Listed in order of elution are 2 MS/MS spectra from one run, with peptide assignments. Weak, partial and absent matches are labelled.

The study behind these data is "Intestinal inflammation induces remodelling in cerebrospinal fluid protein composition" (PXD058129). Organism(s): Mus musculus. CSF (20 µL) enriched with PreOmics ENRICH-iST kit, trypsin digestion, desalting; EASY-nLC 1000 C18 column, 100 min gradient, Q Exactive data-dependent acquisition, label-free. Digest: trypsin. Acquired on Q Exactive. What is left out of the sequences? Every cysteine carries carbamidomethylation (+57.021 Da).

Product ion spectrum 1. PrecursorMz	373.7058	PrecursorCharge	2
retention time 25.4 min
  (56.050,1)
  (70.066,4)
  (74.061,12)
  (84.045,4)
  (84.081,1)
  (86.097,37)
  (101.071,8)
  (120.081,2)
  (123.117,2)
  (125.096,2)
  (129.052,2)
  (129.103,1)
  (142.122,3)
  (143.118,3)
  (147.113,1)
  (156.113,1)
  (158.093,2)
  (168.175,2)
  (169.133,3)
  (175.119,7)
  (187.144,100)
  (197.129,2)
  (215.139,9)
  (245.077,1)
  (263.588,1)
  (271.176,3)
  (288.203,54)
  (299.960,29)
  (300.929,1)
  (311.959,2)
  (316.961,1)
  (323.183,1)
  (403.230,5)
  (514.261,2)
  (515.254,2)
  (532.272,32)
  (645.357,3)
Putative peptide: unknown

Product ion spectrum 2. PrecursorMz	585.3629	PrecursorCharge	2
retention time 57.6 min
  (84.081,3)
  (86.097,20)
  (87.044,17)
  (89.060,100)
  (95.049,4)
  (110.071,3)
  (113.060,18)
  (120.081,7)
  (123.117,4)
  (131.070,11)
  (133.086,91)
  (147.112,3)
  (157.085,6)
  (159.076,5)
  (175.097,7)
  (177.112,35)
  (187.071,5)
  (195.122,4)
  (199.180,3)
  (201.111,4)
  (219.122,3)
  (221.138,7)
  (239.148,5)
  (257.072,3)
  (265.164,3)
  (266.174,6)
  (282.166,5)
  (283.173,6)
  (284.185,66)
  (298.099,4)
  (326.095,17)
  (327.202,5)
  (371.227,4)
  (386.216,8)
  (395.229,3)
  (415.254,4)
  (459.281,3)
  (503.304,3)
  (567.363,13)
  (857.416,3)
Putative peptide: not identified